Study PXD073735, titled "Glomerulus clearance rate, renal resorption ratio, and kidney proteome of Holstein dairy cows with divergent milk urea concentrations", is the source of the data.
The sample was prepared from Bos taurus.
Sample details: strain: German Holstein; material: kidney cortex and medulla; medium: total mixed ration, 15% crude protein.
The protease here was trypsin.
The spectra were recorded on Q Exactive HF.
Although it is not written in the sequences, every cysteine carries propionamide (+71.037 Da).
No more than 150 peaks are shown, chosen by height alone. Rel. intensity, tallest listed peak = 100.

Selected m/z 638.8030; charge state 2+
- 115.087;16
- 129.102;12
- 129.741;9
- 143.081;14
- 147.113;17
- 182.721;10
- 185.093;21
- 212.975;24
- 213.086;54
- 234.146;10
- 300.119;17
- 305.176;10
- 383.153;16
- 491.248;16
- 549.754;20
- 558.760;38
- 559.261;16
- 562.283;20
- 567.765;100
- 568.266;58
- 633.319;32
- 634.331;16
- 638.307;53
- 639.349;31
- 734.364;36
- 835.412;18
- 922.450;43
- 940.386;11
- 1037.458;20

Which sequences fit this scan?
AAPDSTTAAGEASK
ID confidence: very high, 99%
Next best: none

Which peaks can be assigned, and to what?
y1 +K 147.113 | y2 +S 234.146 | y3 +A 305.176 | y5 +GE 491.248 | y6 +A 562.283 | y7 +A 633.319 | y8 +T 734.364 | y9 +T 835.412 | y10 +S 922.450 | y11 +D 1037.458 | y12++ +P 567.765 | b2 +AA 143.081 | y1-H2O 129.102 | y12-H2O++ 558.760 | a2 115.087 | int(PD-CO) 185.093 | int(PD) 213.086 | int(PDS) 300.119 | y12-H2O++ iso1 559.261 | y12++ iso1 568.266